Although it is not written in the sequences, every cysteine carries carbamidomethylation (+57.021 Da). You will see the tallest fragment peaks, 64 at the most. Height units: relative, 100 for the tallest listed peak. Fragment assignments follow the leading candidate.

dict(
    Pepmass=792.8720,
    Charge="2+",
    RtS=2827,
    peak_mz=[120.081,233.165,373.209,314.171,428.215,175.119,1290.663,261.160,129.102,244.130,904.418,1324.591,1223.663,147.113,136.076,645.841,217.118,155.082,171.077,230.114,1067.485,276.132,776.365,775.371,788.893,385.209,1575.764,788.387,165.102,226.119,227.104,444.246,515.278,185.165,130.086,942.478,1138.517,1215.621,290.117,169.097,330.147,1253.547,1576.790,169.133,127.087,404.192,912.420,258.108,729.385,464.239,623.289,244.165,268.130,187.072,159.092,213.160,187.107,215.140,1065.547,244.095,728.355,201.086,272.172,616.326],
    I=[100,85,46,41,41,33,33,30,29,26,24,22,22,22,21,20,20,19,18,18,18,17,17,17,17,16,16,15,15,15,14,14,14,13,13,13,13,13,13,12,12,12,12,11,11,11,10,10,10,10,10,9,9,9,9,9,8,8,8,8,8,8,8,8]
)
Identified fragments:
y1: 147.113
y3: 373.209
y4: 444.246
y5: 515.278
y6: 616.326
y8: 904.418
y9: 1067.485
y10: 1138.517
y11: 1253.547
y12: 1324.591
b2: 261.160
y1-H2O: 129.102
y1-NH3: 130.086
a2: 233.165
int. TAA-H2O: 226.119
int. TAA: 244.130
int. ADA: 258.108
imm. F: 120.081
imm. Y: 136.076
First choice: FIADAYCQTAAPEK
Conf.: 0.99
Lower-ranked matches: nothing close
Share of listed intensity explained: 44% | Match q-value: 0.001 | Source protein: chitin synthase (SEUCBS140593_001144, A0ABP0AVP1) | Precursor neutral mass: 1583.729 Da | Order not fixed by the main ion series: F1-I2, C7-Q8, P12-E13

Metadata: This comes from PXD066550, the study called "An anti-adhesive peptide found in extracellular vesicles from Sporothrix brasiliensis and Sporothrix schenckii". The sample is from Sporothrix sp. Proteolysis: trypsin. Acquired on Orbitrap Exploris 480 with HCD.